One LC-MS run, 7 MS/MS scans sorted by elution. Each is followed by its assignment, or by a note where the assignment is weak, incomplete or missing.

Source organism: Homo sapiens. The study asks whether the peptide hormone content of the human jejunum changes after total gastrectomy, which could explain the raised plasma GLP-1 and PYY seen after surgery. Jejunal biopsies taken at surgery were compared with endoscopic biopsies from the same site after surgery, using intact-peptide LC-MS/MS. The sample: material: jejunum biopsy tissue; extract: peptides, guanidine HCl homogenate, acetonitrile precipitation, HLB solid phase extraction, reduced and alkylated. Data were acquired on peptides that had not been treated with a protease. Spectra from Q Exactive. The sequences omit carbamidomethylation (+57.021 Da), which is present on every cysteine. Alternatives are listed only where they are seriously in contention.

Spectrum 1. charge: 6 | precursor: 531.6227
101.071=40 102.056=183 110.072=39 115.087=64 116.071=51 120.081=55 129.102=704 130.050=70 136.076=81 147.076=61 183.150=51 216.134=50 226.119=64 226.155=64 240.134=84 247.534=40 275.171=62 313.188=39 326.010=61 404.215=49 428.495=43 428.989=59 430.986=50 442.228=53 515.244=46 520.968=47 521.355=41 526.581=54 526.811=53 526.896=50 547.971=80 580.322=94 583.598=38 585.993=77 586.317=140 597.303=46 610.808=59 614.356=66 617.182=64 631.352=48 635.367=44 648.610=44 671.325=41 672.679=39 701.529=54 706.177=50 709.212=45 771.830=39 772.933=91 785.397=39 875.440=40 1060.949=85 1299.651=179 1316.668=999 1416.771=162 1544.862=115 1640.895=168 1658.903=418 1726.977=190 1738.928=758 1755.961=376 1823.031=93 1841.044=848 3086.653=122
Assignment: no confident match

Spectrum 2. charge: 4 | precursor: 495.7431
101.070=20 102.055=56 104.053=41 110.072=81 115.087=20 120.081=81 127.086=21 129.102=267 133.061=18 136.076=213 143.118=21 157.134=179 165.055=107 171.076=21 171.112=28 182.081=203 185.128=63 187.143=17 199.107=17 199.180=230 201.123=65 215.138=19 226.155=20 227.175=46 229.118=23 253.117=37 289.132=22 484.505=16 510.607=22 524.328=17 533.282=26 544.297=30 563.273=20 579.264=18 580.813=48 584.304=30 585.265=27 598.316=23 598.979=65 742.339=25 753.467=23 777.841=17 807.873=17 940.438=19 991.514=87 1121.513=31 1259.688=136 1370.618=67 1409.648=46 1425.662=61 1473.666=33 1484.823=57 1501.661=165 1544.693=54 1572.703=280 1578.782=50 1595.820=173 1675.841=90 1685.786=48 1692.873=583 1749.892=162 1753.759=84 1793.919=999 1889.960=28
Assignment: IIGGTECKPHSRPYMAY
Estimated probability: 90%
Competing matches: none in contention
Matched intensity: 20%
Residues whose order the peaks leave open: G3-E6, C7-K8, P9-M15
Annotation: 102.055 [imm. E]; 104.053 [imm. M]; 110.072 [imm. H]; 136.076 [imm. Y]; 182.081 [y1]; 199.180 [a2]; 227.175 [b2]; 253.117 [y2]; 585.265 [y15^3]; 1121.513 [y9]; 1409.648 [y11]; 1578.782 [b14-H2O]; 1753.759 [y15]

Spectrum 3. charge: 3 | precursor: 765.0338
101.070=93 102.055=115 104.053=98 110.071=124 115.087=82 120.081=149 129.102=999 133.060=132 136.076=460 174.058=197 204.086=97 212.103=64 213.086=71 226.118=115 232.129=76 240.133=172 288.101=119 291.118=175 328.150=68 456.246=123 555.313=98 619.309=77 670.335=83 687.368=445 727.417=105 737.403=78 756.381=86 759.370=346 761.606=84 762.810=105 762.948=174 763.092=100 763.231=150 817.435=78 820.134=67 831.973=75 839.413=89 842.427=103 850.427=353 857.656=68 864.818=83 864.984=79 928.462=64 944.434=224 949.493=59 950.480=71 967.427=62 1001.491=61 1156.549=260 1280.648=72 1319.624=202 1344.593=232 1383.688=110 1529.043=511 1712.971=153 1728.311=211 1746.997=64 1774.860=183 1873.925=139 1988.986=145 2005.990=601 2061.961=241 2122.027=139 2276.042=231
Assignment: [Acetyl]-MNPNCARCGKIVYPTEKVN
Estimated probability: 90%
Competing matches: none in contention
Matched intensity: 33%
Residues whose order the peaks leave open: P3-I11, P14-K17
Annotation: 102.055 [imm. E]; 104.053 [imm. M]; 133.060 [y1]; 136.076 [imm. Y]; 174.058 [b1]; 232.129 [y2]; 288.101 [b2]; 328.150 [int(PTE)]; 456.246 [int(PTEK)]; 555.313 [int(PTEKV)]; 670.335 [y6-NH3]; 687.368 [y6]; 850.427 [y7]; 949.493 [y8]; 1344.593 [b11]; 2005.990 [y17]; 2061.961 [b17]

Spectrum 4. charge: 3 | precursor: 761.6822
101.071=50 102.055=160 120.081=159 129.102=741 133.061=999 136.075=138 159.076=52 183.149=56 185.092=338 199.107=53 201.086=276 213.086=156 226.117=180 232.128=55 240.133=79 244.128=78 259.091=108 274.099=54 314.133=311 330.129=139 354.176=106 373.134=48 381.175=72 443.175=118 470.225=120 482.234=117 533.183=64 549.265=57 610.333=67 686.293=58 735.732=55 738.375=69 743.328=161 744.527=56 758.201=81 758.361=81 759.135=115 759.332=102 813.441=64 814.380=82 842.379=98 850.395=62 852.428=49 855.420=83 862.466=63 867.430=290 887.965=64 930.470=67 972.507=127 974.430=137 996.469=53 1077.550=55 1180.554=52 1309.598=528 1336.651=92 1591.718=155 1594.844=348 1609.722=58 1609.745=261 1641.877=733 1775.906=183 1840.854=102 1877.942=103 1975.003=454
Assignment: [Acetyl]-AAEEPQQQKQEPLGSDSEGVN
Estimated probability: 90%
Competing matches: none in contention
Matched intensity: 34%
Residues whose order the peaks leave open: A1-A2, P5-Q10, P12-G19
Annotation: 101.071 [imm. Q]; 102.055 [imm. E]; 133.061 [y1]; 185.092 [b2]; 232.128 [y2]; 314.133 [b3]; 330.129 [int(AEE)]; 354.176 [int(PQQ)]; 443.175 [b4]; 470.225 [int(PLGSD)]; 482.234 [int(PQQQ)]; 610.333 [int(PQQQK)]; 974.430 [y10]; 1180.554 [b10]; 1309.598 [b11]; 1840.854 [y17]

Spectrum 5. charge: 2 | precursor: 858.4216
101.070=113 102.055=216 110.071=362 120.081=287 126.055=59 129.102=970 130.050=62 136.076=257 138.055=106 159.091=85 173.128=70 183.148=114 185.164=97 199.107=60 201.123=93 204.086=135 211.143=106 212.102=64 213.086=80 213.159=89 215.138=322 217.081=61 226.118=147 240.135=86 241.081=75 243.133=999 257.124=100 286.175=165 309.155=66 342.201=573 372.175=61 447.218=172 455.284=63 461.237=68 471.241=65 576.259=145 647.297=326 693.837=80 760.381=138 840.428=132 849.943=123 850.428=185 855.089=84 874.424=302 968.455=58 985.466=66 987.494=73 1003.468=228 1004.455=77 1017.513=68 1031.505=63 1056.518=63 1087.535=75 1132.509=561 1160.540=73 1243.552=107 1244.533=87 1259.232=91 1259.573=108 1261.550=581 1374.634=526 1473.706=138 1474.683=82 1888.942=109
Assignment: LEVLEEENLAENADK
Estimated probability: 99%
Competing matches: none in contention
Matched intensity: 59%
Residues whose order the peaks leave open: L1-E2, N12-K15
Annotation: 102.055 [imm. E]; 129.102 [y1-H2O]; 185.164 [int(VL-CO)]; 213.159 [int(VL)]; 215.138 [a2]; 243.133 [b2]; 342.201 [b3]; 372.175 [int(LEE)]; 447.218 [y4]; 455.284 [b4]; 471.241 [int(EVLE)]; 576.259 [y5]; 647.297 [y6]; 760.381 [y7]; 874.424 [y8]; 1003.468 [y9]; 1132.509 [y10]; 1244.533 [y11-NH3]; 1261.550 [y11]; 1374.634 [y12]; 1473.706 [y13]

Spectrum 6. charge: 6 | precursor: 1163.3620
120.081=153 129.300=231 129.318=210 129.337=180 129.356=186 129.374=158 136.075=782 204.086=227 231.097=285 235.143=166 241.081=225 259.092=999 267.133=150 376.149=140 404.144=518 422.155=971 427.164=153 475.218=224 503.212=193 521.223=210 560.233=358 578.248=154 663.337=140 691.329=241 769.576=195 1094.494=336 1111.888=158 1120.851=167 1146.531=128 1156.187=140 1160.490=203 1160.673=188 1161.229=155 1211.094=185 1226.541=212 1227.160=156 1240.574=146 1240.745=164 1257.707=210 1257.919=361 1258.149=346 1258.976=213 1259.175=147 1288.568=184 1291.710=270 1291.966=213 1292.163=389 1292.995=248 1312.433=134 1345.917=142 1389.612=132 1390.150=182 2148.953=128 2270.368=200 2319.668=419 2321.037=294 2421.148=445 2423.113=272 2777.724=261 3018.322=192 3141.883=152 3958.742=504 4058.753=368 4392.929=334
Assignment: unidentified

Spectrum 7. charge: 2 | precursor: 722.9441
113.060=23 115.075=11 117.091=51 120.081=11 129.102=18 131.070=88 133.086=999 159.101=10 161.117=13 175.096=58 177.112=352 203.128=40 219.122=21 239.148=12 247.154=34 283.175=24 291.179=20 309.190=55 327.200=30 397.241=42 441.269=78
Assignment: no reliable match